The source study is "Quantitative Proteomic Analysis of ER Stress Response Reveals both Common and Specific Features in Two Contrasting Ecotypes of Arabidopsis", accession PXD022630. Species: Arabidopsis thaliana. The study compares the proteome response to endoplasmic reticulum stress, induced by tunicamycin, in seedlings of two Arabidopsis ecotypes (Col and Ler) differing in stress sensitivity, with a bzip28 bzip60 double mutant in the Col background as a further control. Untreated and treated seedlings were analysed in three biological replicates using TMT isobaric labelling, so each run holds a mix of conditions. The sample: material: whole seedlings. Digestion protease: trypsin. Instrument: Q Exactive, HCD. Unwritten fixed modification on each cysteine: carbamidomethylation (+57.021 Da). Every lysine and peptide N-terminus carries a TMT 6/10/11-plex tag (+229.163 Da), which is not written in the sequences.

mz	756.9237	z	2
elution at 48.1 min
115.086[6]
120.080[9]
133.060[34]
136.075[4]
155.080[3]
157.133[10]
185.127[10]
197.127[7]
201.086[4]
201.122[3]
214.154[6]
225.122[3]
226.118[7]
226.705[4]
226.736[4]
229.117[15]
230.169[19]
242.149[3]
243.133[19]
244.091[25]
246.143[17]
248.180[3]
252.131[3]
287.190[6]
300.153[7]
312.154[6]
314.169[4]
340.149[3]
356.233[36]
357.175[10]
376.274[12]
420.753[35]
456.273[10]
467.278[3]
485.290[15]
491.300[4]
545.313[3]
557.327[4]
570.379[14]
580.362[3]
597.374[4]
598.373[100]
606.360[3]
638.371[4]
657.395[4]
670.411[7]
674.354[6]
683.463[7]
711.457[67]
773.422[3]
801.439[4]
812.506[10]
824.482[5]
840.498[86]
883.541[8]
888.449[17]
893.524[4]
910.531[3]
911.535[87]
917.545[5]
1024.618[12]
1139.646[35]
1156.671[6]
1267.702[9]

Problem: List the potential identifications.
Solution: {"GPTLLEALDQIN": "99%"}

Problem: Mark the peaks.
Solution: 133.06 = y_1, 157.13 = internal-AL-CO, 185.13 = internal-AL, 201.09 = internal-EA, 214.15 = internal-QI-CO, 225.12 = internal-LE-H2O, 229.12 = y_2-NH3, 230.17 = whole tag, 242.15 = internal-QI, 243.13 = internal-LE, 244.09 = internal-DQ, 246.14 = y_2, 287.19 = b_1, 300.15 = internal-ALD, 314.17 = internal-LEA, 357.18 = y_3-NH3, 467.28 = b_3-H2O, 485.29 = b_3, 570.38 = a_4, 580.36 = b_4-H2O, 598.37 = b_4, 683.46 = a_5, 711.46 = b_5, 812.51 = a_6, 840.50 = b_6, 883.54 = a_7, 893.52 = b_7-H2O, 911.54 = b_7, 1024.62 = b_8, 1139.65 = b_9, 1267.70 = b_10

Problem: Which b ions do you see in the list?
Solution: b1, b3, b4, b5, b6, b7, b8, b9 and b10.

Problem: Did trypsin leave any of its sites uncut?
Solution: No.

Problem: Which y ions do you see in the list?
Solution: y1 and y2.

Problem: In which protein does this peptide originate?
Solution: Elongation factor 1-alpha 1 (A1, P0DH99), residues 213 to 224; the same sequence is also encoded elsewhere (other genes: 3).